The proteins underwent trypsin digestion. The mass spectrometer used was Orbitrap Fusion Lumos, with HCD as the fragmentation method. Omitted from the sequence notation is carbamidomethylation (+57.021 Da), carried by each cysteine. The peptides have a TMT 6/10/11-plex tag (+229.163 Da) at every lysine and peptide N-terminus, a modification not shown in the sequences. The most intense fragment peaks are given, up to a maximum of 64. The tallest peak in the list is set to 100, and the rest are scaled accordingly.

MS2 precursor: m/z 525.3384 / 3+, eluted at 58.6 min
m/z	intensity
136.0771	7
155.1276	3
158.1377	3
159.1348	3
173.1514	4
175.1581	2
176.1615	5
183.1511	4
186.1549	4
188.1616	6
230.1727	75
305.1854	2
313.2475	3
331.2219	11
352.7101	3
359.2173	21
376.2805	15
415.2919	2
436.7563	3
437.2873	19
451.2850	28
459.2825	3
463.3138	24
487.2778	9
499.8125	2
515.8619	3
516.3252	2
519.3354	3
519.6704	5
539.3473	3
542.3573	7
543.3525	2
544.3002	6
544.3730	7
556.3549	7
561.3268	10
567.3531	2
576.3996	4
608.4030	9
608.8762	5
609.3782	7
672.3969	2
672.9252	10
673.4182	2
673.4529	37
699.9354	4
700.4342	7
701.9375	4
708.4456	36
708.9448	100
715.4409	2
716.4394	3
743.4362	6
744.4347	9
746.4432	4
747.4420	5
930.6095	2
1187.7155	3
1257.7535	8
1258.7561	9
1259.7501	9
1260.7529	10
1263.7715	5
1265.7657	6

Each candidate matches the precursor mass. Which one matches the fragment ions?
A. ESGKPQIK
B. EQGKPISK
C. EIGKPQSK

Answer: B, EQGKPISK. For the b and y ions, the match counts are 3 for A, 13 for B and 5 for C.

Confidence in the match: 99%
Peaks accounted for: [(376.28, "y1"), (463.31, "y2"), (576.40, "y3"), (673.45, "y4"), (515.86, "y5^2"), (544.37, "y6^2"), (608.40, "y7^2"), (359.22, "b1"), (487.28, "b2"), (544.30, "b3"), (451.29, "b4^2"), (499.81, "b5^2"), (556.35, "b6^2"), (331.22, "a1"), (459.28, "a2"), (519.34, "prec-18^3"), (519.67, "prec-17^3"), (543.35, "int QGK"), (230.17, "cleaved tag")]